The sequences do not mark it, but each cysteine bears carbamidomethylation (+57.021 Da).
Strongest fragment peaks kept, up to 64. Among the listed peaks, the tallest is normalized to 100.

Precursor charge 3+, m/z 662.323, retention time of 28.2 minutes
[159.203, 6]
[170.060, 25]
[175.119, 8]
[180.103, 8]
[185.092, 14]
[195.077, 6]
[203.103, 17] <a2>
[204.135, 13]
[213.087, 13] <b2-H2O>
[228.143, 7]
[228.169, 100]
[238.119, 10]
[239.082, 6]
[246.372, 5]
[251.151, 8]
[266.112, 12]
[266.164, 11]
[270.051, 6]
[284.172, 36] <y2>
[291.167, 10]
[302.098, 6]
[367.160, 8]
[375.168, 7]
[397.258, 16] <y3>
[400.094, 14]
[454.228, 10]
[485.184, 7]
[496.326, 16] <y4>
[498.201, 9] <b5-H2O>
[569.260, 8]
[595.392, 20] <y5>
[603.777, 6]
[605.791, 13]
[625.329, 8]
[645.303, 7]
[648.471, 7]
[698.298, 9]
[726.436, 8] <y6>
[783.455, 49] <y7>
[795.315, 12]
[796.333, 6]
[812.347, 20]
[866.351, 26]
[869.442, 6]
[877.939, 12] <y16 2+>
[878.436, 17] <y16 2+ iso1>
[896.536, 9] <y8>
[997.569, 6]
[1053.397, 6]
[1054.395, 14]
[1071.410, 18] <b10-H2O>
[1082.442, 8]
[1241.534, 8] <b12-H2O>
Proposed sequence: ETGNNYGHDTIGMVVIHK
ID confidence: 0.99
Elemental formula: C85H133N25O28S; Calculated monoisotopic mass: 1983.9473 Da; Explained intensity: 35%; Cleavages seen: 8 of 17; Species: Equus caballus

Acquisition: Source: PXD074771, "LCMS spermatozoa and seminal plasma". Sample from Equus caballus. Recorded for this sample: material: spermatozoa (semen pellet). Protein cleavage by trypsin. Instrument: Q Exactive HF, HCD.